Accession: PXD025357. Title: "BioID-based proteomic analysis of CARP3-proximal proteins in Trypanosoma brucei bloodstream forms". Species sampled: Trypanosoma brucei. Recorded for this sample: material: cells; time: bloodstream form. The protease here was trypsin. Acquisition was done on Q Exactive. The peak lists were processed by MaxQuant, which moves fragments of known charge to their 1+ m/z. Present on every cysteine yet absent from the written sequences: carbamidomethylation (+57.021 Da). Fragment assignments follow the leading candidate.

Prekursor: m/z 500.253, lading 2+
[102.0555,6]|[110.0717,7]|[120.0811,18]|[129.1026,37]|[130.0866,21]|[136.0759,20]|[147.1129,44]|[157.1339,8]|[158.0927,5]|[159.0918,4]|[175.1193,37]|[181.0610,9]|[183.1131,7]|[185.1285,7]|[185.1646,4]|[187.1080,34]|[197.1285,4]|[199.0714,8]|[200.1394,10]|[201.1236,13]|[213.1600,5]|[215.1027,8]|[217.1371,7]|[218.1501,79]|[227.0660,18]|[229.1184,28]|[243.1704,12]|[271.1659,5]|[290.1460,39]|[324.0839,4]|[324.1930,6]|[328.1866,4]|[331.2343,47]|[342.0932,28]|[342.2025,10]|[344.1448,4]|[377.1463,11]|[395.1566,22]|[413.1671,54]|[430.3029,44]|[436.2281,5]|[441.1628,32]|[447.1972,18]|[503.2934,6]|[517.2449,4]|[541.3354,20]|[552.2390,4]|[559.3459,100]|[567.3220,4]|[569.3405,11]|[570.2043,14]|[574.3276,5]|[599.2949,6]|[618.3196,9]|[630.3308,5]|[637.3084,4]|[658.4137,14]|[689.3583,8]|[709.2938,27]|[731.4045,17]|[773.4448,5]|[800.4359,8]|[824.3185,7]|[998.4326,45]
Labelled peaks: 147.1129 (y1 +K) | 218.1501 (y2 +A) | 331.2343 (y3 +I) | 430.3029 (y4 +V) | 559.3459 (y5 +E) | 658.4137 (y6 +V) | 773.4448 (y7 +D) | 227.0660 (b2 +(-17.03)-QD) | 342.0932 (b3 +D) | 441.1628 (b4 +V) | 570.2043 (b5 +E) | 129.1026 (y1-18) | 130.0866 (y1-17) | 200.1394 (y2-18) | 201.1236 (y2-17) | 541.3354 (y5-18) | 436.2281 (y8-17(2+)) | 324.0839 (b3-18) | 199.0714 (a2) | 413.1671 (a4) | 157.1339 (IA-28 internal) | 185.1285 (IA internal) | 185.1646 (VI-28 internal) | 187.1080 (DV-28 internal) | 213.1600 (VI internal) | 215.1027 (DV internal) | 229.1184 (VE internal) | 324.1930 (EVI-18 internal) | 328.1866 (VEV internal) | 342.2025 (EVI internal) | 344.1448 (DVE internal) | 102.0555 (imm. E)
Rank 1: (-17.03)-QDDVEVIAK (very high)
PTMs: cyclisation to pyroglutamate on the N-terminus | Monoisotopic mass: 998.4920 Da | Cleavages seen: 7 of 8 | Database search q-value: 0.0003 | Order taken from the database: Q1-D2